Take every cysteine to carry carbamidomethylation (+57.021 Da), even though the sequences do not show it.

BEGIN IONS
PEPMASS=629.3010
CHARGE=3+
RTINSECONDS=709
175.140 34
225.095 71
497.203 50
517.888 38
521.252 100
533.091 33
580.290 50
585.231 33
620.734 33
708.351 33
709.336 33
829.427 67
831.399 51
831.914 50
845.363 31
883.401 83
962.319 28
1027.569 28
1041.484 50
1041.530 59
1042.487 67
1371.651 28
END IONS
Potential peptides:
1. HSVNAAQHPDVSEQPNR (probable)
Modified residues: none
Chemical formula: C77H120N28O28
Theoretical neutral mass: 1884.8827 Da
Intensity explained: 40%
Backbone bonds with an ion: 5 of 16
Precursor neutral mass: 1884.881 Da
Residues whose order the peaks leave open: H1-S2, V3-A6, P9-D10, V11-R17
Fragment assignments: b2 at 225.095 | y9(2+) at 521.252 | b6 at 580.290 | b7 at 708.351 | y7 at 829.427 | y15(2+) at 831.399 | y9 at 1041.484

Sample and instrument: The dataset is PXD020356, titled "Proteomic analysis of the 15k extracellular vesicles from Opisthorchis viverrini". Derived from Opisthorchis viverrini. The study characterises the proteome of the larger extracellular vesicles (microvesicles pelleting at 15,000 g) released by the liver fluke Opisthorchis viverrini. Vesicles were split into surface-exposed peptides, luminal cargo and membrane-associated proteins, and each fraction was analysed by LC-MS/MS. The sample: material: extracellular vesicles pelleting at 15,000 g (microvesicles); extract: EV cargo (luminal) proteins. The digestion used trypsin. Mass spectrometer: TripleTOF 6600.